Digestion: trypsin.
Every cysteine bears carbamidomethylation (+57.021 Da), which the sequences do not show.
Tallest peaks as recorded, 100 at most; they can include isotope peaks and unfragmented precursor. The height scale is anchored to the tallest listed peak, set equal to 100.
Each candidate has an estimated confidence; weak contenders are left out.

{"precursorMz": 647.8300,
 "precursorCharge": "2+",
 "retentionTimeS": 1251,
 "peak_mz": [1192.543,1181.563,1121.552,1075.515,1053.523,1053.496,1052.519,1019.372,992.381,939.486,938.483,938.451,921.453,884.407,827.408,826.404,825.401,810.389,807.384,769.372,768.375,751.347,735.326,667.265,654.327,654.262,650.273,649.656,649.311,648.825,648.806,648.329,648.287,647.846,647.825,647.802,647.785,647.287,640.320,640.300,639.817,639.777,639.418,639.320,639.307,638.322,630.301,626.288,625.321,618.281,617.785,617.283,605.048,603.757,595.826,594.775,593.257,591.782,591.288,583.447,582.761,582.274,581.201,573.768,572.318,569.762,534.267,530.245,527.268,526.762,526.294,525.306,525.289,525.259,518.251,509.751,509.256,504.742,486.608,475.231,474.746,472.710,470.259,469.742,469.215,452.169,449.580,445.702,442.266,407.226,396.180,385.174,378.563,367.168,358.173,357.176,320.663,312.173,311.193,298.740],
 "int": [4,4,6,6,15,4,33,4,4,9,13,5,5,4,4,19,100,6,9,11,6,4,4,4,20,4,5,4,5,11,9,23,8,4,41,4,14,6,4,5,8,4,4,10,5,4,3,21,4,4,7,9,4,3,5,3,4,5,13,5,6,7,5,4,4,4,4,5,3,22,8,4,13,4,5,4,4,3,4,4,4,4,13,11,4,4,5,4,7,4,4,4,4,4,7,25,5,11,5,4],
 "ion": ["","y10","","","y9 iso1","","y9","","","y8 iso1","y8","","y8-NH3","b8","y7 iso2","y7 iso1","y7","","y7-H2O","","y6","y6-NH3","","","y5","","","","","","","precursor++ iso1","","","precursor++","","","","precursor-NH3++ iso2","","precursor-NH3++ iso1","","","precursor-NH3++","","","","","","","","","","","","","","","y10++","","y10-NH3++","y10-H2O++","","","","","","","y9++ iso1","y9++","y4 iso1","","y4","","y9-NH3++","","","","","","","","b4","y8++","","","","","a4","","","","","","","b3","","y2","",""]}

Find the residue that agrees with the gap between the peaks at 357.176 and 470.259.
A gap of 113.083 fits leucine or isoleucine (L/I), residue mass 113.084.

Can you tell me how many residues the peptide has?
Peptide length = 11 residues.

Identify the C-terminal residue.
The residue is arginine (R).

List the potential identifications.
  LENLGNENVHR [0.99]

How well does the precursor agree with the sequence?
Since the calculated m/z is 647.8286, the error works out to +2.2 ppm.